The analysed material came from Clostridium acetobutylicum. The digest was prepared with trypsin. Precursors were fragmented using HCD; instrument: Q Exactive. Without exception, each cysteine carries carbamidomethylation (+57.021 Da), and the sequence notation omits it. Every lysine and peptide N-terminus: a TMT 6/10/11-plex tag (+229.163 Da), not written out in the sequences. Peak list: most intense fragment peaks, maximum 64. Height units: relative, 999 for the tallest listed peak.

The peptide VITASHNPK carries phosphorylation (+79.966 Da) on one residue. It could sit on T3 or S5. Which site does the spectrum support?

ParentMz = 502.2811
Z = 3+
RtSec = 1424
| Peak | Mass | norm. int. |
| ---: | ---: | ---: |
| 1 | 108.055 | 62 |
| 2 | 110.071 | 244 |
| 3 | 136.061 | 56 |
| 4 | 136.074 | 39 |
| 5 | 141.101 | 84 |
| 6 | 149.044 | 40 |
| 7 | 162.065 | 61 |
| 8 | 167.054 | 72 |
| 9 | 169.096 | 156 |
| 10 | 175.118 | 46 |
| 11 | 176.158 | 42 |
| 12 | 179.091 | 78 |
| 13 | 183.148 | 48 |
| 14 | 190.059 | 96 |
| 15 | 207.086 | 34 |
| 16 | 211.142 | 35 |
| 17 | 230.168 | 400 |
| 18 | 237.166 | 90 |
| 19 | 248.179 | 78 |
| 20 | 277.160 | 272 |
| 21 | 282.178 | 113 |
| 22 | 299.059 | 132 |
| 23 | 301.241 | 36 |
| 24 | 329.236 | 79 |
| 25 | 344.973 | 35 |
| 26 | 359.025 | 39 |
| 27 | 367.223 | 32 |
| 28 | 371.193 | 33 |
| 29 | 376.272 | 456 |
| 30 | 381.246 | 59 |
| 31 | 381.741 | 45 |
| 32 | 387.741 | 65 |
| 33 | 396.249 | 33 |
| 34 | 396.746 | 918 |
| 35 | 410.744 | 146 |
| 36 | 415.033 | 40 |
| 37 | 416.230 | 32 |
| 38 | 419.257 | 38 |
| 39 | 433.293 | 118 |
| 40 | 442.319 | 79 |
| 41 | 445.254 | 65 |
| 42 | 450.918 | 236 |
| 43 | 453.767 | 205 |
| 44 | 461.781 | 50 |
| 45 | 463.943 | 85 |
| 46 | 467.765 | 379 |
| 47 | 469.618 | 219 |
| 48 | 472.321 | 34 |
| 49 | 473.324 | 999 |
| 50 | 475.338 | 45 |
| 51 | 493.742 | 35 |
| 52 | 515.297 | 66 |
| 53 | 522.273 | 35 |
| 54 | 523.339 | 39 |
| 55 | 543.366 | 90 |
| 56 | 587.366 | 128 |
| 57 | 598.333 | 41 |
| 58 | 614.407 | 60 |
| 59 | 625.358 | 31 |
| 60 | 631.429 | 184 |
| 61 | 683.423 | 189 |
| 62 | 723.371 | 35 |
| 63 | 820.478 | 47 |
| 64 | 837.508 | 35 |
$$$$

The modified residue is S5: VITAS[Phospho]HNPK. The evidence from b3 at 543.366 and b4 at 614.407 fits S5 and not T3.

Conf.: 99%
Matched peaks: 376.272 y1 | 473.324 y2 | 237.166 y2(2+) | 587.366 y3 | 329.236 b1 | 442.319 b2 | 543.366 b3 | 614.407 b4 | 683.423 b5-H3PO4 | 820.478 b6-H3PO4 | 410.744 b6-H3PO4(2+) | 467.765 b7-H3PO4(2+) | 301.241 a1 | 469.618 prec-H3PO4(3+) | 110.071 imm(H) | 230.168 intact tag